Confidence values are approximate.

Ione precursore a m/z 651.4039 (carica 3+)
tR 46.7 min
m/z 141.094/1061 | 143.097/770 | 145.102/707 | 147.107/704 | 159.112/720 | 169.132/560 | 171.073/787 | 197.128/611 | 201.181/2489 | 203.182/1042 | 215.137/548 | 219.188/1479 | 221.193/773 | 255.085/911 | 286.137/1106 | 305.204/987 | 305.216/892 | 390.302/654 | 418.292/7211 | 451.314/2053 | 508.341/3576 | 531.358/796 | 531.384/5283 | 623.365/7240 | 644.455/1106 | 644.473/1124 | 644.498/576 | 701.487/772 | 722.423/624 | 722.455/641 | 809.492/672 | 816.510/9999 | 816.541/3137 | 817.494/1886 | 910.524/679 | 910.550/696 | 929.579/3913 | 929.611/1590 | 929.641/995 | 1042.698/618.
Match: [iTRAQ8plex]-LILGDIITSVN[Deamidated]GK[iTRAQ8plex]
Assignment confidence: almost certain, 99%
Mods: an iTRAQ 8-plex tag on the N-terminus, deamidation on N11 and an iTRAQ 8-plex tag on K13; Formula: C74[13C]14H154N20[15N]2O26; Bonds covered: 11 of 12
Identified fragments:
390.302  a1+
418.292  b1+
451.314  y1+
508.341  y2+
531.384  b2+
623.365  y3+
644.473  b3+
701.487  b4+
722.423  y4+
816.510  b5+
910.524  y6+
929.611  b6+
1042.698  b7+

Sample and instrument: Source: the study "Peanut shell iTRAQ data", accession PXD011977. This one is from Arachis hypogaea. The sample: run type: fraction series; material: shell; extract: high-pH reversed-phase peptide fraction; itraq channels: mixed treatment conditions. Protease used: trypsin. Run on TripleTOF 5600.